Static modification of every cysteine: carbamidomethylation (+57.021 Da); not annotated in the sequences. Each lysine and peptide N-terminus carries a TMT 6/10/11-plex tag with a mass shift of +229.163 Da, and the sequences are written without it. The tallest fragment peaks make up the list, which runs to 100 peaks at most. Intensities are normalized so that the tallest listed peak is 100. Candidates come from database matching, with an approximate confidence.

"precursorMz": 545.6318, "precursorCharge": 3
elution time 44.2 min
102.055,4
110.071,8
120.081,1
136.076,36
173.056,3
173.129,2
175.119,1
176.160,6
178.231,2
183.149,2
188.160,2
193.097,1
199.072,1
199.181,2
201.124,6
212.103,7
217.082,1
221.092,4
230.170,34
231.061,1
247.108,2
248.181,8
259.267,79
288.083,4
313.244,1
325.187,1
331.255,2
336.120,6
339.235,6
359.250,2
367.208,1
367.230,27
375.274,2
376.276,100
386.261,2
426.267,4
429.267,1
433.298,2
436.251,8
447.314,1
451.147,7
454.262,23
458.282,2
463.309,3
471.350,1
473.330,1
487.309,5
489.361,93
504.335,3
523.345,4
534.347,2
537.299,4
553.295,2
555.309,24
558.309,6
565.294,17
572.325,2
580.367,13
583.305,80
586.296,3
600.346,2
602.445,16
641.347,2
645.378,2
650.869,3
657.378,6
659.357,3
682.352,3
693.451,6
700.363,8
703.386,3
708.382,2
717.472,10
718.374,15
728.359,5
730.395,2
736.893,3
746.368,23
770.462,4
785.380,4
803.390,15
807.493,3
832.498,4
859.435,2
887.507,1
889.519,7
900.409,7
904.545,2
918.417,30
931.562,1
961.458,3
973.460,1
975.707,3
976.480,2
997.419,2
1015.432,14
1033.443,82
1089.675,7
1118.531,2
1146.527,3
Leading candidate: HSEYGN(+0.98)DLLK
P(correct): 0.99
Next best: none found
Modified residues: deamidation on N6; Calculated monoisotopic mass: 1633.8717 Da; Intensity explained: 74%; Residues whose order the peaks leave open: none
Peak assignments: 102.055 -> imm E | 110.071 -> imm H | 136.076 -> imm Y | 173.056 -> int. GN(+0.98) | 193.097 -> int. YG-CO | 199.072 -> int. SE-H2O | 217.082 -> int. SE | 221.092 -> int. YG | 230.170 -> cleaved tag | 231.061 -> int. N(+0.98)D | 288.083 -> int. GN(+0.98)D | 336.120 -> int. YGN(+0.98) | 339.235 -> a1 | 359.250 -> y1-NH3 | 367.230 -> b1 | 376.276 -> y1 | 426.267 -> a2 | 436.251 -> b2-H2O | 451.147 -> int. YGN(+0.98)D | 454.262 -> b2 | 471.350 -> y2-H2O | 489.361 -> y2 | 555.309 -> a3 | 565.294 -> b3-H2O | 583.305 -> b3 | 602.445 -> y3 | 717.472 -> y4 | 718.374 -> a4 | 728.359 -> b4-H2O | 746.368 -> b4 | 785.380 -> b5-H2O | 803.390 -> b5 | 832.498 -> y5 | 889.519 -> y6 | 900.409 -> b6-H2O | 918.417 -> b6 | 1015.432 -> b7-H2O | 1033.443 -> b7 | 1118.531 -> a8 | 1146.527 -> b8

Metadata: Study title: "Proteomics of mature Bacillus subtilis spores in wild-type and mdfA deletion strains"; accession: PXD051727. Sample source (organism): Bacillus subtilis PY79. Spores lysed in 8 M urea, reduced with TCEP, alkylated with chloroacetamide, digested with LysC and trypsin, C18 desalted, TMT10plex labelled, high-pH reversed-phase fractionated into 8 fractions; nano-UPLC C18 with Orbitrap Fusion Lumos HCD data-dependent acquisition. Proteins were cut into peptides with trypsin.